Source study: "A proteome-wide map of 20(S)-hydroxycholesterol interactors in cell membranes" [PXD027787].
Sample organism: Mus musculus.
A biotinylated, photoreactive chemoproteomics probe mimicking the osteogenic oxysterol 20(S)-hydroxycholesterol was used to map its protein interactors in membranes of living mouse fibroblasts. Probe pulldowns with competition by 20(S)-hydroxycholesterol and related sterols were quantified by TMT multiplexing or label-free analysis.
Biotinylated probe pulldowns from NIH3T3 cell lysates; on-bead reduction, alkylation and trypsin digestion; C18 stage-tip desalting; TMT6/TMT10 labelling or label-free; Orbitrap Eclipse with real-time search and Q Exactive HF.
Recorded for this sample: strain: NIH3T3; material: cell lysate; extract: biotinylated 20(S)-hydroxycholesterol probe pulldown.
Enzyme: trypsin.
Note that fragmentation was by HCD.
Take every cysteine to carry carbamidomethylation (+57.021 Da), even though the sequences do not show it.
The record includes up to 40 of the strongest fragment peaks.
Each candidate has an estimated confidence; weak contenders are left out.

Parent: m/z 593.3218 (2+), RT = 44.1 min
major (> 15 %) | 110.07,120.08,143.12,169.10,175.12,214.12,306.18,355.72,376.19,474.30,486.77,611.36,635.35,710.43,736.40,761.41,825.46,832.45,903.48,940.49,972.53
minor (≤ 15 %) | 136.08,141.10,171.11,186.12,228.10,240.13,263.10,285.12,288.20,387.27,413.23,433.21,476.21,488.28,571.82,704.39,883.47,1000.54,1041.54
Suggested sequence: [Carbamyl]-GLFDVHSVLR
P(correct): 85%
Could also be: something else, 15%
Elemental formula: C53H84N16O15 | Mass error: -1.0 ppm | Backbone bonds with an ion: 8 of 9 | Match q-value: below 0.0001 | Protein: CD276 antigen (Cd276, Q8VE98) | Observed mass: 1184.629 Da | Residues whose order the peaks leave open: G1-L2
Explained peaks:
110.07  imm(H)
120.08  imm(F)
175.12  y1
186.12  a2
214.12  b2
263.10  int. FD
288.20  y2
306.18  y5²⁺
355.72  y6²⁺
376.19  int. LFD
387.27  y3
413.23  y7²⁺
474.30  y4
476.21  b4
486.77  y8²⁺
611.36  y5
710.43  y6
825.46  y7
972.53  y8